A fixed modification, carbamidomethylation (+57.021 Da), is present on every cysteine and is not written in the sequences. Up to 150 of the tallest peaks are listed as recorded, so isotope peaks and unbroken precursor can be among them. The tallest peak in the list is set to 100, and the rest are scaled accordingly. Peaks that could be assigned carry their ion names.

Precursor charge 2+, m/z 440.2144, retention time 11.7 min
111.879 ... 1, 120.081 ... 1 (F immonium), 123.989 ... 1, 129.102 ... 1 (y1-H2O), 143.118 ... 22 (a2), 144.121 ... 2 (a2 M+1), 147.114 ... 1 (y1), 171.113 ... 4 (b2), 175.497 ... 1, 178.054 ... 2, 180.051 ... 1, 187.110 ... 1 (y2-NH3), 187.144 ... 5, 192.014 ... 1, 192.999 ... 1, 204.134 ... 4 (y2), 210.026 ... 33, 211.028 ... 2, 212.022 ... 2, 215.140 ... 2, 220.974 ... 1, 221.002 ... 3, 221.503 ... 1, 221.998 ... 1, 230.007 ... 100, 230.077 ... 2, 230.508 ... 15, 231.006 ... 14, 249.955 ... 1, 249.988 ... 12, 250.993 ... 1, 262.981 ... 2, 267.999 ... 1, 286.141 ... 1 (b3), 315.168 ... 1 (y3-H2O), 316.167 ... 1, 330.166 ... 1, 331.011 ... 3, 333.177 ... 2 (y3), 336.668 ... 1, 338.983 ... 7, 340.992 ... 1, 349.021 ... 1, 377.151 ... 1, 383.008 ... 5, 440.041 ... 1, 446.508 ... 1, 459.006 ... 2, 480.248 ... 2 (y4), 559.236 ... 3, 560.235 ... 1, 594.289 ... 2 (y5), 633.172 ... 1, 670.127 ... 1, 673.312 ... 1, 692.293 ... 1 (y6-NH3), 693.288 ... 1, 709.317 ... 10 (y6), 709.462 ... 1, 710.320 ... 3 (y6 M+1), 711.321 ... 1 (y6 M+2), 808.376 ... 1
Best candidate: AVDNFEGK - probable, 95%
Calculated monoisotopic mass: 878.4134 Da; Explained intensity: 20%; Cleavages seen: 6 of 7; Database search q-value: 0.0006; Species: Homo sapiens; Specificity: one end was not made by the enzyme

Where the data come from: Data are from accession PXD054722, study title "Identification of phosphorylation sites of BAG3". The sample was taken from Homo sapiens. Sample details: strain: HEK293; material: cells; genotype: BAG3-FLAG + CaMKIIδ(D-S)-Myc overexpression; extract: anti-FLAG immunoprecipitate, BAG3 gel band, trypsin digest. Proteolysis: trypsin. For these measurements the instrument was Q Exactive and fragmentation was done by HCD.